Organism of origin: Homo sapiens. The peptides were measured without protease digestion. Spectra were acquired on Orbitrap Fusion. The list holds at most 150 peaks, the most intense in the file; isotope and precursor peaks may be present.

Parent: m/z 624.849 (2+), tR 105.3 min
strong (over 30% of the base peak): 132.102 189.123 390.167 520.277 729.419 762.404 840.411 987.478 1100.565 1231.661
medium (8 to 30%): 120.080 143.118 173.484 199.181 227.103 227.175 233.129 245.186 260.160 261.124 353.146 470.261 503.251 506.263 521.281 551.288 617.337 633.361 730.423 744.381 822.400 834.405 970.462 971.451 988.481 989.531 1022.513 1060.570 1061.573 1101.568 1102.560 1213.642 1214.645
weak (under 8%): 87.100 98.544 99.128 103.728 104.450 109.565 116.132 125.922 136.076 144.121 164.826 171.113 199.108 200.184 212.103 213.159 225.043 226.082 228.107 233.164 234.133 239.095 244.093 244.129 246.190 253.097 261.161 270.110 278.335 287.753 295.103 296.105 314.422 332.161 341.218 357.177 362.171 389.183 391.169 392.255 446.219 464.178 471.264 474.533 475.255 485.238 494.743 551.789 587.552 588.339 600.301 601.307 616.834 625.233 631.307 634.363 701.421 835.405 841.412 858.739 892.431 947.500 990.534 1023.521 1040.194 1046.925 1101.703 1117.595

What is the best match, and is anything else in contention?
LLPEYLPYAGI
Reliability: 0.99

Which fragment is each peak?
  132.102 y1
  189.123 y2
  260.160 y3
  520.277 y5
  633.361 y6
  1022.513 y9
  227.175 b2
  729.419 b6
  989.531 b8
  1060.570 b9
  1117.595 b10
  171.113 y2-H2O
  199.181 a2
  701.421 a6
  332.161 internal-PYA
  389.183 internal-PYAG
  390.167 internal-PEY
  503.251 internal-LPEY
  600.301 internal-PEYLP
  136.076 immonium Y
  200.184 a2 13C
  391.169 internal-PEY 13C
  521.281 y5 13C
  601.307 internal-PEYLP 13C
  634.363 y6 13C
  730.423 b6 13C
  990.534 b8 13C
  1023.521 y9 13C
  1061.573 b9 13C